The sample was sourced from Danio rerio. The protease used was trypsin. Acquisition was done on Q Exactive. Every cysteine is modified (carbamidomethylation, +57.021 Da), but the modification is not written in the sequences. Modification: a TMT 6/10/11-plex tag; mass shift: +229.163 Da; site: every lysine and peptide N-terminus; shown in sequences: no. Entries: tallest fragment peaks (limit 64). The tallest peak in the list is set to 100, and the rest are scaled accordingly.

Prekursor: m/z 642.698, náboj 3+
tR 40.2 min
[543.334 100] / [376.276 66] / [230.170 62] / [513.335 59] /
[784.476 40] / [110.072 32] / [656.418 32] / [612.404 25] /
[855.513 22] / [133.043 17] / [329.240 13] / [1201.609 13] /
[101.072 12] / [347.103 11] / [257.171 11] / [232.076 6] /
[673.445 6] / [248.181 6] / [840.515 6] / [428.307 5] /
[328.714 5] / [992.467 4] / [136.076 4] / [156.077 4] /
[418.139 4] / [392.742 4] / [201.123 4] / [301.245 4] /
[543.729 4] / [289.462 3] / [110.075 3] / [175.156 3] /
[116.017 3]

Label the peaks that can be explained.
Q immonium	101.072
H immonium	110.072
C(cam) immonium	133.043
intact tag	230.170
int AC	232.076
y2++	257.171
a1	301.245
b1	329.240
int CAD	347.103
y1	376.276
int ACAD	418.139
b2	428.307
y2	513.335
b3	543.334
y3	612.404
b4	656.418
b5	784.476
y5	840.515
b6	855.513
b9	1201.609

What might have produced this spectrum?
- VVDIQACADIVHK (99%)

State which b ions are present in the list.
b1, b2, b3, b4, b5, b6 and b9.

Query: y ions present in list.
y1, y2, y3 and y5.

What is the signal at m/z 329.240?
The identity of the m/z 329.240 peak is b1: the first residue (V), charge 1+.

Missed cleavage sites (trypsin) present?
It has none.